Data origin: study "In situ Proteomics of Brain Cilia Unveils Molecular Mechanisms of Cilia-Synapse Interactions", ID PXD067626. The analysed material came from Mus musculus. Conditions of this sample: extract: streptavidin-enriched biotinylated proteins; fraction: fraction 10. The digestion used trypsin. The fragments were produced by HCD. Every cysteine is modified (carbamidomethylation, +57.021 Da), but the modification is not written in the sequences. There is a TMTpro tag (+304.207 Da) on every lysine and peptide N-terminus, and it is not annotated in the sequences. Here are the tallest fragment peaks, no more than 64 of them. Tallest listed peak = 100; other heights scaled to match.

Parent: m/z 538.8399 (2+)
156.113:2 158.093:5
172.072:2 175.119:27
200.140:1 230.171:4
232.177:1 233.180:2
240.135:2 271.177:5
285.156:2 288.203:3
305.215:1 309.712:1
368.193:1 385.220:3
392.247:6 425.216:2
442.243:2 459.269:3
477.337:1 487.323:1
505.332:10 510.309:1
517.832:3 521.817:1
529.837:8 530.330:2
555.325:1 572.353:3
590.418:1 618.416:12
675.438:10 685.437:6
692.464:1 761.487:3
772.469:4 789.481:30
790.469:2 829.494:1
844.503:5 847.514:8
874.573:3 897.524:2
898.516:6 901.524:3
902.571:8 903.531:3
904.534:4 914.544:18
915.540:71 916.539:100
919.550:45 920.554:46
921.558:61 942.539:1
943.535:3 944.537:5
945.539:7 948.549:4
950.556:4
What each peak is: 175.12 -> y1 +R, 288.20 -> y2 +I, 459.27 -> y4 +GN, 572.35 -> y5 +L, 685.44 -> y6 +L, 392.25 -> b1 +S, 505.33 -> b2 +L, 618.42 -> b3 +L, 675.44 -> b4 +G, 789.48 -> b5 +N, 902.57 -> b6 +I, 158.09 -> y1-NH3, 271.18 -> y2-NH3, 385.22 -> y3-NH3, 442.24 -> y4-NH3, 555.33 -> y5-NH3, 487.32 -> b2-H2O, 477.34 -> a2, 590.42 -> a3, 761.49 -> a5, 874.57 -> a6, 529.84 -> prec-H2O²⁺, 530.33 -> prec-NH3²⁺, 285.16 -> internal LGN, 305.22 -> tag ion
ID: SLLGNIR (99%)
Modified residues: only the fixed ones | Elemental formula: C41[13C]7H86N12[15N]2O13 | Calculated monoisotopic mass: 1075.6674 Da | Precursor mass error: -2.0 ppm | Matched intensity: 27% | Backbone bonds with an ion: 6 of 6 | Protein match: ATP synthase F(1) complex subunit alpha, mitochondrial (Atp5f1a, Q03265) | Protein's organism: Mus musculus | Neutral mass: 1075.665 Da | Order not fixed by the main ion series: none